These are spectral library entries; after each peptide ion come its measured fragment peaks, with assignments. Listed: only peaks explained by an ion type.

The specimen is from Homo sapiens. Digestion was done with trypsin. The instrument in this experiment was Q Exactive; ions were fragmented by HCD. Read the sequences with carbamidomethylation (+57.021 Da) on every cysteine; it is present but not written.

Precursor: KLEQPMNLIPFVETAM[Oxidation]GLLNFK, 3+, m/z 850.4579
(101.071 m/z, 10) = Imm-Q; (102.055 m/z, 9) = Imm-E; (120.081 m/z, 48) = Imm-F; (129.102 m/z, 56) = y1-18; (130.087 m/z, 8) = y1-17;
(147.113 m/z, 29) = y1; (217.133 m/z, 42) = internal PF-28; (228.134 m/z, 10) = internal NL; (245.129 m/z, 64) = internal PF; (294.181 m/z, 21) = y2;
(298.674 m/z, 7) = b5^2; (343.143 m/z, 9) = internal PMN; (344.196 m/z, 21) = internal PFV; (408.222 m/z, 22) = y3; (421.215 m/z, 7) = b7^2;
(456.227 m/z, 31) = internal PMNL; (473.238 m/z, 9) = internal PFVE; (477.757 m/z, 26) = b8^2; (499.286 m/z, 10) = b4; (521.307 m/z, 10) = y4;
(569.310 m/z, 19) = internal PMNLI; (691.413 m/z, 27) = y6; (741.883 m/z, 11) = y13^2; (838.447 m/z, 26) = y7; (841.424 m/z, 42) = b7;
(909.483 m/z, 20) = y8; (937.483 m/z, 7) = b8-17; (946.532 m/z, 9) = y9-64; (954.505 m/z, 84) = b8; (1010.534 m/z, 37) = y9;
(1050.567 m/z, 10) = b9-17; (1067.589 m/z, 100) = b9; (1139.578 m/z, 19) = y10; (1140.575 m/z, 19) = y10+i; (1174.649 m/z, 11) = y11-64;
(1238.641 m/z, 20) = y11; (1311.707 m/z, 7) = b11; (1418.764 m/z, 36) = y13-64; (1482.766 m/z, 36) = y13; (1483.768 m/z, 36) = y13+i
Probability: 99%

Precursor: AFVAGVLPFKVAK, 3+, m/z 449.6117
(120.081 m/z, 100) = Imm-F; (129.102 m/z, 23) = y1-18; (130.086 m/z, 4) = y1-17; (143.118 m/z, 17) = internal VA-28; (147.113 m/z, 6) = y1;
(157.097 m/z, 5) = internal GV; (171.113 m/z, 14) = internal VA; (185.165 m/z, 4) = internal VL-28; (191.118 m/z, 85) = a2; (200.139 m/z, 4) = y2-18;
(213.159 m/z, 2) = internal VL; (217.134 m/z, 5) = internal PF-28; (218.150 m/z, 6) = y2; (219.113 m/z, 45) = b2; (219.149 m/z, 12) = internal FV-28;
(228.134 m/z, 46) = internal VAG; (245.128 m/z, 7) = internal PF; (247.144 m/z, 5) = internal FV; (270.182 m/z, 3) = internal GVL; (276.171 m/z, 2) = internal FK;
(299.207 m/z, 14) = y3-18; (317.219 m/z, 7) = y3; (318.181 m/z, 6) = b3; (327.202 m/z, 6) = internal VAGV; (341.218 m/z, 6) = internal AGVL;
(345.221 m/z, 14) = y6^2; (373.223 m/z, 18) = internal PFK; (401.763 m/z, 10) = y7^2; (445.313 m/z, 7) = y4; (446.239 m/z, 2) = b5;
(472.291 m/z, 16) = internal PFKV; (479.807 m/z, 7) = y9^2; (486.307 m/z, 4) = internal LPFK; (515.327 m/z, 12) = y10^2; (543.328 m/z, 13) = internal PFKVA;
(592.380 m/z, 7) = y5; (689.433 m/z, 92) = y6; (802.517 m/z, 28) = y7; (901.588 m/z, 3) = y8; (958.607 m/z, 16) = y9;
(1029.643 m/z, 9) = y10
Probability: 99%

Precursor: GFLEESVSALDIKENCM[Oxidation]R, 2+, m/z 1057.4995
(120.081 m/z, 23) = Imm-F; (175.119 m/z, 37) = y1; (205.097 m/z, 21) = b2; (318.180 m/z, 27) = b3; (372.176 m/z, 12) = internal LEE;
(447.223 m/z, 19) = b4; (661.268 m/z, 25) = y5-64; (663.294 m/z, 10) = b6; (725.267 m/z, 11) = y5; (789.363 m/z, 20) = y6-64;
(853.367 m/z, 26) = y6; (898.906 m/z, 11) = y15^2; (902.444 m/z, 25) = y7-64; (966.443 m/z, 42) = y7; (1017.474 m/z, 40) = y8-64;
(1025.494 m/z, 100) = precursor-64^2; (1048.499 m/z, 33) = precursor-18^2; (1081.473 m/z, 35) = y8; (1130.554 m/z, 29) = y9-64; (1194.556 m/z, 35) = y9;
(1201.589 m/z, 31) = y10-64; (1265.597 m/z, 30) = y10; (1288.626 m/z, 78) = y11-64; (1352.627 m/z, 91) = y11; (1387.700 m/z, 10) = y12-64;
(1451.699 m/z, 12) = y12; (1474.720 m/z, 28) = y13-64; (1518.754 m/z, 9) = b14; (1538.726 m/z, 30) = y13; (1667.777 m/z, 11) = y14
Probability: 99%

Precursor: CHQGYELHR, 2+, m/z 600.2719
(101.071 m/z, 6) = Imm-Q; (110.071 m/z, 27) = Imm-H; (133.043 m/z, 4) = a1; (175.119 m/z, 36) = y1; (266.125 m/z, 6) = internal HQ;
(270.102 m/z, 15) = a2; (280.086 m/z, 7) = b2-18; (295.151 m/z, 4) = y2-17; (298.097 m/z, 100) = b2; (312.177 m/z, 11) = y2;
(408.145 m/z, 4) = b3-18; (409.127 m/z, 6) = b3-17; (425.261 m/z, 13) = y3; (426.155 m/z, 18) = b3; (442.722 m/z, 4) = y7-18^2;
(520.256 m/z, 26) = y8^2; (554.304 m/z, 11) = y4; (591.267 m/z, 11) = precursor-18^2; (591.759 m/z, 26) = precursor-17^2; (717.369 m/z, 9) = y5;
(757.360 m/z, 5) = y6-17; (774.387 m/z, 90) = y6; (884.436 m/z, 13) = y7-18; (885.421 m/z, 33) = y7-17; (902.446 m/z, 91) = y7
Probability: 99%